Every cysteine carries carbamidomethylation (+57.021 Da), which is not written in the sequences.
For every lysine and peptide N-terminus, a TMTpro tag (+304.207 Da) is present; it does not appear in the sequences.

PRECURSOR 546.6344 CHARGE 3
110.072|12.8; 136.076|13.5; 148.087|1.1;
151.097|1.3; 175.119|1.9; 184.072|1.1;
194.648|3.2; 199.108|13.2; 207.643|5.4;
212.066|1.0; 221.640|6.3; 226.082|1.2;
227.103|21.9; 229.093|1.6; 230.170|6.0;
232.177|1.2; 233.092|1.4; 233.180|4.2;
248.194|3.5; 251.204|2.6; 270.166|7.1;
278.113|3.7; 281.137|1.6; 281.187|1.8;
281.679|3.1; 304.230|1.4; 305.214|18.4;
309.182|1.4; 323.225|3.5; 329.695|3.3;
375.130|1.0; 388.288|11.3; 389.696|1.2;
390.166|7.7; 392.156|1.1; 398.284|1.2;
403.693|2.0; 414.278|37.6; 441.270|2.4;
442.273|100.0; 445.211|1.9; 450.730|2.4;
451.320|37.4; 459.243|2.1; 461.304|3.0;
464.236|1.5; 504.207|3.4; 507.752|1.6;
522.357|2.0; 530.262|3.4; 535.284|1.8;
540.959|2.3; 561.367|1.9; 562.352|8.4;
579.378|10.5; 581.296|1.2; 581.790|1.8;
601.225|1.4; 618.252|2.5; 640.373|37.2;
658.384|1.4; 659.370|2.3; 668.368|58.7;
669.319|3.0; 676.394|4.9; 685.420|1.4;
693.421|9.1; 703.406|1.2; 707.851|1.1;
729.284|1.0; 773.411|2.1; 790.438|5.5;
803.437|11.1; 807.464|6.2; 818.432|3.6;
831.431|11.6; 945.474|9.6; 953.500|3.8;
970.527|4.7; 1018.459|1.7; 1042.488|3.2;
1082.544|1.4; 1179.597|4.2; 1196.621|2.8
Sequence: HPEYNNQK - secure
Chemical formula: C60[13C]14H114N16[15N]4O21
Monoisotopic mass: 1636.8818 Da
Precursor mass error: -0.3 ppm
Bond coverage: 7 of 7
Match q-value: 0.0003
From protein: Complement factor B-like (LOC103064663, A0A9F2WJ19)
Position in protein: 79-86
Species: Python bivittatus
Neutral mass: 1636.881 Da
Interpreted peaks:
b1: 442.273
b3: 668.368
a1: 414.278
y1: 451.320
a3: 640.373
int(PE): 227.103
whole tag: 305.214
imm(Y): 136.076
int(PE-CO): 199.108
imm(H): 110.072
b4: 831.431
a4: 803.437
y2: 579.378
b5: 945.474
y3: 693.421
y2-NH3: 562.352
int(PEY): 390.166
b2^2+: 270.166
b1^2+: 221.640
y4: 807.464
y4-NH3: 790.438
y3-NH3: 676.394
y5: 970.527
y7-NH3: 1179.597
y5-NH3: 953.500
int(YN): 278.113
int(PEYN): 504.207
b6^2+: 530.262
b6-NH3: 1042.488
y2-NH3^2+: 281.679
y7: 1196.621
int(PEYNN): 618.252
precursor-NH3^3+: 540.959
y2-H2O: 561.367
int(NN): 229.093
b5-H2O^2+: 464.236
y6-NH3: 1082.544
int(YNN): 392.156

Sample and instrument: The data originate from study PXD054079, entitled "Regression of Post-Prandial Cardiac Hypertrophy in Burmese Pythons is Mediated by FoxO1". Organism: Python bivittatus. The sample: material: heart ventricle tissue; mixed: pooled feeding timepoints (TMT multiplex). Digestion: trypsin. Run on Q Exactive HF-X. Where isotope peaks gave a fragment's charge, it was converted to its singly charged m/z.